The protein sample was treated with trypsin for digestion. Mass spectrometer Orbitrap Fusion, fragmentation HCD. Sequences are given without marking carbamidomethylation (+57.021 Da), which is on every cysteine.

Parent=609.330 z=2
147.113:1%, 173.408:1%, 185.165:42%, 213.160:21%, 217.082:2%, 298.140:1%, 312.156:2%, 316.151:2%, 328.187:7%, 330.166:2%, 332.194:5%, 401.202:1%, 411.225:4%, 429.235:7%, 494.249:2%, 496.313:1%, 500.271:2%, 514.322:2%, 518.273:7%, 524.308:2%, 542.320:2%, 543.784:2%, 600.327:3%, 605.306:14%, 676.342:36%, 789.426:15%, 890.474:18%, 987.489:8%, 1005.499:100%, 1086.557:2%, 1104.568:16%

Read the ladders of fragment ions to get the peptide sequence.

The precursor ion at m/z 609.330 carries charge 2+, so its neutral mass is 1216.645 Da.

y series (read from the C-terminus; start 19.018, water plus a proton):
y1 147.113: +128.095 = K
y3 332.194: +185.081 = a gap that fits A + N, or G + Q (order open)
y4 518.273: +186.079 = W
y5 605.306: +87.033 = S
y6 676.342: +71.036 = A
y7 789.426: +113.084 = L/I
y8 890.474: +101.048 = T
y9 1005.499: +115.025 = D
y10 1104.568: +99.069 = V
Subtract the last y ion from the whole peptide (MH+): 113.08 = L/I

b ladder as read from the N-terminus, with a proton (1.007) as the base:
b2 213.160: +212.153 = a gap that fits L/I + V (order open)
b3 328.187: +115.027 = D
b4 429.235: +101.048 = T
b5 542.320: +113.085 = L/I

Combined: LVDTLASW{185.081}K. These steps give only the mass of each gap. Each L may be isoleucine.

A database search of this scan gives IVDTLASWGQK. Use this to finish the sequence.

Gap 185.081 -> GQ (185.080)
Total: 1216.645 Da calculated, 1216.645 Da from the precursor.

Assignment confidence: confident, 99%
Fragment assignments: 147.113 y1, 185.165 a2, 213.160 b2, 217.082 DT internal, 298.140 VDT-H2O internal, 312.156 DTL-H2O internal, 316.151 VDT internal, 328.187 b3, 330.166 DTL internal, 332.194 y3, 401.202 DTLA internal, 411.225 b4-H2O, 429.235 b4, 494.249 y9-H2O++, 514.322 a5, 518.273 y4, 524.308 b5-H2O, 542.320 b5, 543.784 y10-H2O++, 600.327 p-H2O++, 605.306 y5, 676.342 y6, 789.426 y7, 890.474 y8, 987.489 y9-H2O, 1005.499 y9, 1086.557 y10-H2O, 1104.568 y10